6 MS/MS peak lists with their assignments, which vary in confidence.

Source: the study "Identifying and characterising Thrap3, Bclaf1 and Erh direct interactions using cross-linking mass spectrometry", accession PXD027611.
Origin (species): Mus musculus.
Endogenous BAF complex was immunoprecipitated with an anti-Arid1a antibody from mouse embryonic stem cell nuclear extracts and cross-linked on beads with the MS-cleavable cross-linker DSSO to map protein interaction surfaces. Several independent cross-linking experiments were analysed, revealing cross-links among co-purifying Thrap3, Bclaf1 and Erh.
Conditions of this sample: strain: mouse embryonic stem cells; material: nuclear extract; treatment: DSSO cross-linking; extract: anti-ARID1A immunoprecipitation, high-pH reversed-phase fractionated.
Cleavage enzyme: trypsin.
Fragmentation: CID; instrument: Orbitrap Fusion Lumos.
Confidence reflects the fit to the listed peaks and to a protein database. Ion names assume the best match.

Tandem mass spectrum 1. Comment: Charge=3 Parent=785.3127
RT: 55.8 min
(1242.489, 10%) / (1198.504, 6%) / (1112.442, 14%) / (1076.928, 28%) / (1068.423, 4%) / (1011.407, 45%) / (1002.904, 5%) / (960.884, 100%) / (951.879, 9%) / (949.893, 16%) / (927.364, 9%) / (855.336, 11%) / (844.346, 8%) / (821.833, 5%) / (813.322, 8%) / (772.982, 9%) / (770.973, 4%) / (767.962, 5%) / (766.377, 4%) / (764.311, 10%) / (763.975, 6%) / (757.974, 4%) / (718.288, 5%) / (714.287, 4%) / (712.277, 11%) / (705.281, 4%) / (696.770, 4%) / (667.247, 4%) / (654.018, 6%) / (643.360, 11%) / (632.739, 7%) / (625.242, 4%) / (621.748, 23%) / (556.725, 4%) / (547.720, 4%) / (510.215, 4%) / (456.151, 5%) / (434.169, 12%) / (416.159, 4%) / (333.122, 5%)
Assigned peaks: none made
Match: no reliable match

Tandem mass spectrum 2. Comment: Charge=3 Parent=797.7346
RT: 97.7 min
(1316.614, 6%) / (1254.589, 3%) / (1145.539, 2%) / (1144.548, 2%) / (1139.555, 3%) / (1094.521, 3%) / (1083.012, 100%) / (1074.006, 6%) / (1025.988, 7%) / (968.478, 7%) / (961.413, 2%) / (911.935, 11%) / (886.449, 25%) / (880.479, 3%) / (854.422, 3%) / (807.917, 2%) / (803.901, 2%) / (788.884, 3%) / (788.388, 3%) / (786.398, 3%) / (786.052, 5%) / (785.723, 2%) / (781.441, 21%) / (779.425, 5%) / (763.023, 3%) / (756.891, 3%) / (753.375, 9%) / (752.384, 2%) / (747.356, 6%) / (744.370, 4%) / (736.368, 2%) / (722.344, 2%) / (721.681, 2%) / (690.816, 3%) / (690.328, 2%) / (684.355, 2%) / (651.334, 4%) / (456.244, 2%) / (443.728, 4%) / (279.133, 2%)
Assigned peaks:
443.728,y8^2+
456.244,b4
684.355,b6
690.328,y6
690.816,y12^2+
722.344,y19^3+
747.356,y13^2+
803.901,y14^2+
854.422,y15^2+
880.479,b8-H2O
886.449,y8
911.935,y16^2+
968.478,y17^2+
1025.988,y18^2+
1074.006,y19-H2O^2+
1083.012,y19^2+
1139.555,y20^2+
Match: LINDLDTIIENTQPVDELEGK + a sodium ion in place of a proton (+21.982 Da) (site open) - 90%

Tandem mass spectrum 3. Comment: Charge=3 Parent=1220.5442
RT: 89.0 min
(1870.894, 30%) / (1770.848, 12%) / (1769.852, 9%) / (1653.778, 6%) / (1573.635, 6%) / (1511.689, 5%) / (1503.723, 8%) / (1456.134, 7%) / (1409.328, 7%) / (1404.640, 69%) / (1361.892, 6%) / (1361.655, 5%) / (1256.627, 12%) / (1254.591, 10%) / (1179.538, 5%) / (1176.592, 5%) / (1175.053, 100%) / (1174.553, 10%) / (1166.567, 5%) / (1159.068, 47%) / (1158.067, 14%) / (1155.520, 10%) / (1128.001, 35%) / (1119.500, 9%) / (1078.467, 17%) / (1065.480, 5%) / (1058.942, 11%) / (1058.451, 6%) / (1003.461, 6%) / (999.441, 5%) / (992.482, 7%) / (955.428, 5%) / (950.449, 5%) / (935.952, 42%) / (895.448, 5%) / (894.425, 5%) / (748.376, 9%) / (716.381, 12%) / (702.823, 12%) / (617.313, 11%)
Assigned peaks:
617.313,y5-NH3
702.823,y12^2+
748.376,y6
1058.942,y18-H2O^2+
1078.467,b18^2+
1128.001,b19^2+
1174.553,y10-H2O
1404.640,y12
1456.134,b25^2+
1653.778,b14
Match: AFLQAILEHEEQDEEEDEVPDDETVNQM[+15.9949]IAR with an M+1 precursor - 60%; else anything else - 40%

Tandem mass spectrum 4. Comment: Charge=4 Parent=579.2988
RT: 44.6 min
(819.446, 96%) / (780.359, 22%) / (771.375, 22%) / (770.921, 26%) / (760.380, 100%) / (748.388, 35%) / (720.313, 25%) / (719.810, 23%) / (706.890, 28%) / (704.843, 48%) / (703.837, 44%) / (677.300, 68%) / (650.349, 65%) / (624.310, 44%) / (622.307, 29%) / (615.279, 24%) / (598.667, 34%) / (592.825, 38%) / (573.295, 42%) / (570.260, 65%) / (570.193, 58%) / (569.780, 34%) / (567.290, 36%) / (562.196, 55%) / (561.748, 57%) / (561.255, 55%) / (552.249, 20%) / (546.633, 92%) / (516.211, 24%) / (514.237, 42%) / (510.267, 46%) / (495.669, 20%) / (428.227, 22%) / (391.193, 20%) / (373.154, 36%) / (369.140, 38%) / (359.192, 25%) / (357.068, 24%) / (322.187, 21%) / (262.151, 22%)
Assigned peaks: none made
Match: no reliable match

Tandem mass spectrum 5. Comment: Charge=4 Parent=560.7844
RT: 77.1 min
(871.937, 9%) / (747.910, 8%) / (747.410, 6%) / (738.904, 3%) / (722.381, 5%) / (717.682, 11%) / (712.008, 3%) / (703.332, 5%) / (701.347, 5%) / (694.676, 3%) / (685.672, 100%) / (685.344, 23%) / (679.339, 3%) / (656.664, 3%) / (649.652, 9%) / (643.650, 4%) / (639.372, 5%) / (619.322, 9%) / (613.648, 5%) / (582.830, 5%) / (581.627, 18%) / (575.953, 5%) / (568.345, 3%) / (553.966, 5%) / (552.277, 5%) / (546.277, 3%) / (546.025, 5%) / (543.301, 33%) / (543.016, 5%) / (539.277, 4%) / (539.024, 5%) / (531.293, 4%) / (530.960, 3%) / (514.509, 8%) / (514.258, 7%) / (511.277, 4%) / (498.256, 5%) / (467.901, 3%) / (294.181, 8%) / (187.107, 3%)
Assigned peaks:
187.107,b2
294.181,y2
467.901,y11^3+
498.256,b5
511.277,y8^2+
514.258,y17^4+
514.509,y17^4+ M+1
539.024,y18^4+
539.277,y18^4+ M+1
581.627,y14^3+
619.322,y15^3+
649.652,b17^3+
685.344,y17^3+
701.347,y11^2+
703.332,b12^2+
722.381,y6
871.937,y14^2+
Match: SVS[-18.0106]ELPIMHQDWLNGKEFK - 25%; else SVSE[-18.0106]LPIMHQDWLNGKEFK - 10%; else anything else - 65%

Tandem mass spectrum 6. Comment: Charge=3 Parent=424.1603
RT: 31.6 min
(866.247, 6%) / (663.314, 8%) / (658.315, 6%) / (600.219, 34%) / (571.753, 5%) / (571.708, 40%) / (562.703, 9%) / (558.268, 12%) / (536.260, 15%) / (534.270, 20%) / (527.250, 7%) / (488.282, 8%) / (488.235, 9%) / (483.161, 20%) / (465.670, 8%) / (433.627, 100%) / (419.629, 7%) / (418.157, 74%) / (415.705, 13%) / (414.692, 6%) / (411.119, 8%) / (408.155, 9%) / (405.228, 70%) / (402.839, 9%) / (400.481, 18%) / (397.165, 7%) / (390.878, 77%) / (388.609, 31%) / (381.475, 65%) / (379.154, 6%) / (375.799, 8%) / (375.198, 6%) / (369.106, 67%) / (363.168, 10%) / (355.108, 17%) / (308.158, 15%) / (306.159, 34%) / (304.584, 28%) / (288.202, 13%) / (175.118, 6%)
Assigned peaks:
175.118,y1
306.159,y2
381.475,y9^3+
400.481,y10^3+
405.228,y3
418.157,parent-H2O^3+
465.670,y7^2+
534.270,y4
562.703,y9-H2O^2+
571.708,y9^2+
600.219,y10^2+
663.314,y5
866.247,b8
Match: AGPDDNEEVMR plus a calcium ion in place of two protons (+37.947 Da), site not determined - 90%